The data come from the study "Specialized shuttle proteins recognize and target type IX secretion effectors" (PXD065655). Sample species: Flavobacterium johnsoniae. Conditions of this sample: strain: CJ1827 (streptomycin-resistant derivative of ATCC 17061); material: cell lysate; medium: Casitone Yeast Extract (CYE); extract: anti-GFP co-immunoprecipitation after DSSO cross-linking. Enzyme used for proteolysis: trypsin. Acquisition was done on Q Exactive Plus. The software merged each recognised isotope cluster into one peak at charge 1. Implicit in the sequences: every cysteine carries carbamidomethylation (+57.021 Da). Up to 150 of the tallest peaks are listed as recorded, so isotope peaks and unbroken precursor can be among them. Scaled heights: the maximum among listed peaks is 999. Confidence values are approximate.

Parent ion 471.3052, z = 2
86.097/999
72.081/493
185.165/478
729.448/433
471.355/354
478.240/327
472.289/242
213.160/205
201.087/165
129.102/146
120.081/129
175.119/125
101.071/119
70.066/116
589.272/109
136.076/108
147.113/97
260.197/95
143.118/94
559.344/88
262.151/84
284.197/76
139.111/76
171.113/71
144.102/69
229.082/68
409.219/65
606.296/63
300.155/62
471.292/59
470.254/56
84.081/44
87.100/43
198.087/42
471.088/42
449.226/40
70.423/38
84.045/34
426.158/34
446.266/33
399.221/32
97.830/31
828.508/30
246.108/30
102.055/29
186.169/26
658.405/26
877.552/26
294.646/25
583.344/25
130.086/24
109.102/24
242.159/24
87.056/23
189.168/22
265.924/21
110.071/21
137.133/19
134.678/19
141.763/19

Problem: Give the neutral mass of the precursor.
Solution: It comes to 940.596 Da, via (m/z − 1.00728) × 2.

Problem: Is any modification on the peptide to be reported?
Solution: No, none to report.

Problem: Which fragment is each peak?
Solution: 147.113 = y1; 260.197 = y2; 446.266 = y4; 559.344 = y5; 658.405 = y6; 729.448 = y7; 828.508 = y8; 213.160 = b2; 284.197 = b3; 129.102 = y1-H2O; 130.086 = y1-NH3; 185.165 = a2; 143.118 = internal-VA-CO; 171.113 = internal-VA; 300.155 = internal-IAD; 399.221 = internal-VIAD; 72.081 = V immonium; 84.081 = K-NH3 immonium; 86.097 = L/I immonium; 87.100 = L/I immonium+i; 186.169 = a2+i

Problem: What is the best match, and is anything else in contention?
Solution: IVAVIADIK 99%

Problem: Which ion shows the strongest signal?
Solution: Identity of m/z 86.097: L/I immonium - the immonium ion of leucine or isoleucine.

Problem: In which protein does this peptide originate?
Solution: Polysaccharide biosynthesis protein CapD (Fjoh_0328, A5FN62), residues 323 to 331.

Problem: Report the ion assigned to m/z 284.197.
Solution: Identity of m/z 284.197: b3 - the first 3 residues (IVA), charge 1+.

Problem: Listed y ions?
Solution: y1, y2, y4, y5, y6, y7 and y8.